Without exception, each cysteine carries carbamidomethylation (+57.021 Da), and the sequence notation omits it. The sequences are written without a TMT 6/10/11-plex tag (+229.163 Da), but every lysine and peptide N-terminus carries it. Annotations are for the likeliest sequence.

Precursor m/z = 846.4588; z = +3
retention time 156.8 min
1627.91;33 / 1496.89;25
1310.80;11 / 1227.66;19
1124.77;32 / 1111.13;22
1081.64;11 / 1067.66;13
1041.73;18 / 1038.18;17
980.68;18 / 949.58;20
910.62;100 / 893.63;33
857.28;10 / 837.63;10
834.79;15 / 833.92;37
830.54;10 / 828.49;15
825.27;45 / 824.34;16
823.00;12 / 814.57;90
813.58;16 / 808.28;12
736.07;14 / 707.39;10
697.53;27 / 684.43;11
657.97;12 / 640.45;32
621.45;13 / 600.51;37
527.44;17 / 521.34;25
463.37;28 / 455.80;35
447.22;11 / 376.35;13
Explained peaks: 376.35: y1 | 463.37: y2 | 600.51: y3 | 813.58: y5 | 910.62: y6 | 455.80: y6²⁺ | 1041.73: y7 | 521.34: y7²⁺ | 1227.66: y9 | 707.39: y10²⁺ | 736.07: y11²⁺ | 823.00: y13²⁺ | 949.58: y16²⁺ | 1111.13: y19²⁺ | 527.44: b3 | 640.45: b4 | 697.53: b5 | 893.63: b7 | 980.68: b8 | 1067.66: b9 | 1124.77: b10 | 1310.80: b11 | 684.43: b12²⁺ | 1496.89: b13 | 1627.91: b14 | 814.57: b14²⁺ | 1038.18: b18²⁺ | 1081.64: b19²⁺
Ranked matches: {"SPLLGPVSSGWGEMPNVHSK": "very strong, 99%"}
PTMs: only the fixed ones
Calculated mass: 2536.3514 Da
Precursor error: +1.3 ppm
Bonds covered: 16 of 19
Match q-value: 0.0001
Protein match: Trinucleotide repeat-containing gene 6C protein (TNRC6C, Q9HCJ0)
Location: 1000-1019
Protein's organism: Homo sapiens
Observed mass: 2536.355 Da
Order not shown by the fragments: P2-L3, P6-V7, N16-V17

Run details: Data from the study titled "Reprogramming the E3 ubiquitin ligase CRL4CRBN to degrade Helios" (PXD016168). Sampled organism(s): Homo sapiens. Conditions of this sample: run type: fraction series; strain: Jurkat; material: cells; health: T-cell acute lymphoblastic leukemia cell line; time: 4 hours; tmt channels: vehicle (DMSO) x3, ALV1 1 µM, ALV2 1 µM; fraction: 12. The protease here was trypsin. Fragmentation was carried out by CID, with Orbitrap Fusion Lumos as the instrument. Fragment masses are of low resolution, good to about 0.5 m/z.